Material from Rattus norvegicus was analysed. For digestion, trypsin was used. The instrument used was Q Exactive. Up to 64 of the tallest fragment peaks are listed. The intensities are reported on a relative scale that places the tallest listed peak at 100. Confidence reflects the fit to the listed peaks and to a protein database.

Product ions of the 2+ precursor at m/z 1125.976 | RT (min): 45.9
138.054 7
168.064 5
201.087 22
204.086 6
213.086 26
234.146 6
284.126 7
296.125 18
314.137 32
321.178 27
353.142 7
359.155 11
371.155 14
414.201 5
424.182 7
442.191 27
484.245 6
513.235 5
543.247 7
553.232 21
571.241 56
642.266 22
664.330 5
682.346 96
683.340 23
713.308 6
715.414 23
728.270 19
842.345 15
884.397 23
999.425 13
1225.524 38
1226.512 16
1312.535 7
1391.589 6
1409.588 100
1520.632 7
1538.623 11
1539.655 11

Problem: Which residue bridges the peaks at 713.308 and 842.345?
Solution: Measured gap 129.037 versus residue mass 129.043: a match to glutamate (E).

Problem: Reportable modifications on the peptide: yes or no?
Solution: No modification to report.

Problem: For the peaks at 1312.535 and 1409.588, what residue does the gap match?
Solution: The two peaks differ by 97.053; this matches proline (P), residue mass 97.053.

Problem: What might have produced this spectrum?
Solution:
* EAAPDTGAEPSPEDSDPTYSSK (99%)

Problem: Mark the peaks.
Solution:
201.09: b2
213.09: PD internal
234.15: y2
284.13: APD internal
296.13: PDT-H2O internal
314.14: PDT internal
321.18: y3
359.16: TGAE internal
371.16: PDTG internal
442.19: PDTGA internal
484.25: y4
642.27: b7
664.33: y6-H2O
682.35: y6
713.31: b8
842.35: b9
884.40: y8
999.43: y9
1225.52: y11
1312.54: y12
1391.59: y13-H2O
1409.59: y13
1520.63: y14-H2O
1538.62: y14

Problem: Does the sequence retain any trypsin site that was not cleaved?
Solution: Missed cleavages: none.

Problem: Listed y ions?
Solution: y2, y3, y4, y6, y8, y9, y11, y12, y13 and y14.

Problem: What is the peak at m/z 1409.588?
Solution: The peak at m/z 1409.588 belongs to y13, i.e. the last 13 residues (PSPEDSDPTYSSK), charge 1+.